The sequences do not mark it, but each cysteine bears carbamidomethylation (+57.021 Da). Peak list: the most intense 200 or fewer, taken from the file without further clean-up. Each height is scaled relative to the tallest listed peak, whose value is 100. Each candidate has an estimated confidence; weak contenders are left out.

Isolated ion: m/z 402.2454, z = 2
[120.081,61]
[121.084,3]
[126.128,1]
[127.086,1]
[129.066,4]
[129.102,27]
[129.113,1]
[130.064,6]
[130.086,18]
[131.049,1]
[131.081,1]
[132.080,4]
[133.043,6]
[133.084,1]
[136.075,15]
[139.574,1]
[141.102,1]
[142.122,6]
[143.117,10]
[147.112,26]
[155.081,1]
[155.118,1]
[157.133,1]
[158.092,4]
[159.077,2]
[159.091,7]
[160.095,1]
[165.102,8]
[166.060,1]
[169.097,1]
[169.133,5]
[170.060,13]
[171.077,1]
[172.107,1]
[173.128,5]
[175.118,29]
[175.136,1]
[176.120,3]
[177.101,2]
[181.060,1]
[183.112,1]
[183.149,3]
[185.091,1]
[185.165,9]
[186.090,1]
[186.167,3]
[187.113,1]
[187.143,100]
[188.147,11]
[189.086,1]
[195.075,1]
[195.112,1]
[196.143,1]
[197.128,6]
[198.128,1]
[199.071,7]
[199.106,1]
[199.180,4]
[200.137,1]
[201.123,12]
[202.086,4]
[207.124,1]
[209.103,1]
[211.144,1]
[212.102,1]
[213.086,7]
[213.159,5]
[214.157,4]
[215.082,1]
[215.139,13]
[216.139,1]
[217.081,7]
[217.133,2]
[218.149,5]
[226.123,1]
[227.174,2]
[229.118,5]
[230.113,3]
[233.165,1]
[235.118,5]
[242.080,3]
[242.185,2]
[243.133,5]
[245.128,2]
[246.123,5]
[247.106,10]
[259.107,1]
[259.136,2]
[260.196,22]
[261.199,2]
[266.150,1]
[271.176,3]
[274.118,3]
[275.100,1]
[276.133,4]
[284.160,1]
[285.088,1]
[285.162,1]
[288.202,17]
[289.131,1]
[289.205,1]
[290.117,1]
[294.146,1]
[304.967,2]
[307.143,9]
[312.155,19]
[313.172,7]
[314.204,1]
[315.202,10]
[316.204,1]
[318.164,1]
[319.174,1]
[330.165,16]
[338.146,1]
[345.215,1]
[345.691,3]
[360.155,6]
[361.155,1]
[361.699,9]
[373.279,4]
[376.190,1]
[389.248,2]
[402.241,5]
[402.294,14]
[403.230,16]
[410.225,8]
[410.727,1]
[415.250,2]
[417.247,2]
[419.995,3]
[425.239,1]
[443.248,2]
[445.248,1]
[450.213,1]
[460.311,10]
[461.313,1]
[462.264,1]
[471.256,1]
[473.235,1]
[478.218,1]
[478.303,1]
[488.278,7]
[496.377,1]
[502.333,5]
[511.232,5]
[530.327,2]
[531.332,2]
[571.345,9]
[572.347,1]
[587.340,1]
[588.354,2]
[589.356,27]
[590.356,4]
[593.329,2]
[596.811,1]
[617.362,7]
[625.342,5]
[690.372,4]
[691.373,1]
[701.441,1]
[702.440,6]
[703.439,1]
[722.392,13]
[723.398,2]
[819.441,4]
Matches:
#1 TLESLLK (very high)
Monoisotopic mass: 802.4800 Da
Error: -4.7 ppm
Intensity explained: 37%
Bond coverage: 6 of 6
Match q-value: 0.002
Precursor neutral mass: 802.476 Da
Order not fixed by the main ion series: none
Assigned peaks: 187.143 is a2, 589.356 is y5, 129.102 is y1-18, 147.112 is y1, 260.196 is y2, 312.155 is LES-18 internal, 130.086 is y1-17, 330.165 is LES internal, 215.139 is b2, 188.147 is a2 13C, 460.311 is y4, 571.345 is y5-18, 702.440 is y6, 197.128 is b2-18, 373.279 is y3, 590.356 is y5 13C, 443.248 is LESL internal, 261.199 is y2 13C, 242.185 is y2-18, 572.347 is y5-18 13C, 703.439 is y6 13C, 461.313 is y4 13C, 314.204 is SLL internal
Probably co-isolated: FQIPPHAELR, charge 3, m/z 403.22; its peaks: 175.118 is y1, 276.133 is b2, 288.202 is y2, 417.247 is y3, 488.278 is y4, 625.342 is y5, 722.392 is y6, 819.441 is y7

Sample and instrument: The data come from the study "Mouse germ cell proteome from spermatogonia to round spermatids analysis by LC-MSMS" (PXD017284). The analysed material came from Mus musculus. Conditions of this sample: material: male germ cells; fraction: fraction 3. The sample was digested using trypsin. Spectra were acquired by HCD fragmentation; the instrument was Q Exactive HF.